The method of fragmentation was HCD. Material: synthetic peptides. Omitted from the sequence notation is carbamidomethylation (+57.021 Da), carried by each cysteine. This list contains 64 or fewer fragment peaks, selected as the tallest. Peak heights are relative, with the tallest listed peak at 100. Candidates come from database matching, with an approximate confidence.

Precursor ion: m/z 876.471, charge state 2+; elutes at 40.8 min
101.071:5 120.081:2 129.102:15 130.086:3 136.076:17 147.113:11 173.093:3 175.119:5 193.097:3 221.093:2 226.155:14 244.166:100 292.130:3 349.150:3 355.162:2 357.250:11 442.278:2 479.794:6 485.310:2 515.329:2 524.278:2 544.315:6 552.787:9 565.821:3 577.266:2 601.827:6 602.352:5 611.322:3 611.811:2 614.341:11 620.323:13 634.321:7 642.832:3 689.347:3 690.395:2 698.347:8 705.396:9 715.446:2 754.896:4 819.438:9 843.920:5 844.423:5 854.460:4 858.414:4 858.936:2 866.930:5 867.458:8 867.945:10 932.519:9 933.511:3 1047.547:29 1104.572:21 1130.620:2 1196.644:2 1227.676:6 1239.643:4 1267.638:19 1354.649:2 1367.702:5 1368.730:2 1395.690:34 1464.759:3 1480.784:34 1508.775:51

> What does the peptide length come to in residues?
Residue count: 15.

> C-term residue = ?
K (lysine).

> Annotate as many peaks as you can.
101.071 → imm(Q)
120.081 → imm(F)
129.102 → y1-H2O
130.086 → y1-NH3
136.076 → imm(Y)
147.113 → y1
173.093 → b2
193.097 → int. GY-CO
221.093 → int. GY
226.155 → y2-H2O
244.166 → y2
292.130 → int. YQ
349.150 → int. GYQ
357.250 → y3
442.278 → b4
485.310 → y4
524.278 → b9²⁺
552.787 → b10²⁺
634.321 → b11²⁺
689.347 → b12-H2O²⁺
690.395 → b6
698.347 → b12²⁺
705.396 → y6
754.896 → b13²⁺
819.438 → b7
867.458 → precursor-H2O²⁺
932.519 → b8
933.511 → y8
1047.547 → b9
1104.572 → b10
1239.643 → a11
1267.638 → b11
1367.702 → a12
1395.690 → b12
1480.784 → a13
1508.775 → b13

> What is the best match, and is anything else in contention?
1. TALRTFELDGYQIPK [99%]

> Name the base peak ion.
The peak at m/z 244.166 belongs to y2, i.e. the last 2 residues (PK), charge 1+.

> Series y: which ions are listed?
y1, y2, y3, y4, y6 and y8.

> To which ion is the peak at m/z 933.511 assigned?
m/z 933.511 is assigned as y8, that is, the last 8 residues (LDGYQIPK), charge 1+.

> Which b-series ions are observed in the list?
b2, b4, b6, b7, b8, b9, b10, b11, b12 and b13.